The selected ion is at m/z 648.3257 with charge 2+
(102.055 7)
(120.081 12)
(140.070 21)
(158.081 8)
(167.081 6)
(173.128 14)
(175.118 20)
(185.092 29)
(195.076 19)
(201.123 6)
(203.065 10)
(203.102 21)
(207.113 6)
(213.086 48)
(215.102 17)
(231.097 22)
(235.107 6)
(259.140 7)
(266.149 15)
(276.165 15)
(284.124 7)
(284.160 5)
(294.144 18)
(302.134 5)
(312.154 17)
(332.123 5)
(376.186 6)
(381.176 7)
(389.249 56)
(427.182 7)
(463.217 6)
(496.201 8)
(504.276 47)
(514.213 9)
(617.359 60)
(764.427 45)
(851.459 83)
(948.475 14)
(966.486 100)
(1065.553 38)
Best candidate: ETVDSFLDLTR (prob. 99%)
Modifications: none; Formula: C56H90N14O21; Calculated mass: 1294.6405 Da; Precursor error: -2.8 ppm; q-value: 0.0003; Residues the ladder does not order: E1-T2
Assignments: {"102.06": "a1", "120.08": "immonium F", "173.13": "int(TV-CO)", "175.12": "y1", "201.12": "int(TV)", "203.07": "int(DS)", "203.10": "a2", "207.11": "int(SF-CO)", "213.09": "b2-H2O", "215.10": "int(VD)", "231.10": "b2", "235.11": "int(SF)", "259.14": "y2-NH3", "276.17": "y2", "284.12": "int(VDS-H2O)", "302.13": "int(VDS)", "312.15": "b3-H2O", "376.19": "int(FLD)", "389.25": "y3", "427.18": "b4-H2O", "463.22": "int(DSFL)", "504.28": "y4", "514.21": "b5-H2O", "617.36": "y5", "764.43": "y6", "851.46": "y7", "948.48": "y8-H2O", "966.49": "y8", "1065.55": "y9"}

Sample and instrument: The sample was sourced from Bos taurus. Conditions of this sample: strain: TBL20 (BL20 infected with Theileria annulata Hissar); material: extracellular vesicles from culture supernatant; treatment: Theileria annulata infection; time: 12 hours conditioning; medium: RPMI with 20% EV-depleted fetal calf serum; extract: ultracentrifugation EV pellet, tryptic digest. The peptides result from digestion with trypsin. The experiment used Q Exactive as its mass spectrometer.